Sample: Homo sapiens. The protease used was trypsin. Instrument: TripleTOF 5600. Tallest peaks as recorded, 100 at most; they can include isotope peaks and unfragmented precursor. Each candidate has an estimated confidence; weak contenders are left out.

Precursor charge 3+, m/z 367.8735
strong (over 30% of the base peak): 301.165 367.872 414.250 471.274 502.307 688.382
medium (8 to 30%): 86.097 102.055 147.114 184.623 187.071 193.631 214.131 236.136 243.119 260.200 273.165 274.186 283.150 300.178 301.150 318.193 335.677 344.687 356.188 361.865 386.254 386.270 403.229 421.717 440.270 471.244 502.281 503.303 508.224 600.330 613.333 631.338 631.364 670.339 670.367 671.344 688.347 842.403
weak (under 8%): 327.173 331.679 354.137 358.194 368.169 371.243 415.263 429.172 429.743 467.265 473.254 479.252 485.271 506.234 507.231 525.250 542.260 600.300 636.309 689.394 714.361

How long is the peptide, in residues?
The peptide is 10 residues long.

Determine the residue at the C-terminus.
Lysine (K)

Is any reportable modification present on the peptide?
No modifications to list.

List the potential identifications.
RGSIGENQIK
Posterior probability: 99%

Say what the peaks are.
mz,ion
86.097,immonium L/I
102.055,immonium E
147.114,y1
187.071,internal-GE
214.131,b2
236.136,b5^2
260.200,y2
273.165,a3
283.150,b3-H2O
301.165,b3
335.677,y6-H2O^2
344.687,y6^2
361.865,parent-H2O^3
367.872,parent^3
386.254,a4
414.250,b4
421.717,b8^2
471.274,b5
473.254,y9^2
485.271,y4-NH3
502.307,y4
600.300,b6
613.333,y5-H2O
631.338,y5
670.339,y6-H2O
671.344,y6-NH3
688.382,y6
714.361,b7
842.403,b8

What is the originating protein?
Isoform 4 of Caldesmon (CALD1, Q05682-4), residues 200 to 209.

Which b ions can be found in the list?
b2, b3, b4, b5, b6, b7 and b8.

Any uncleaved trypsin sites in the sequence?
1, on the C-terminal side of R1.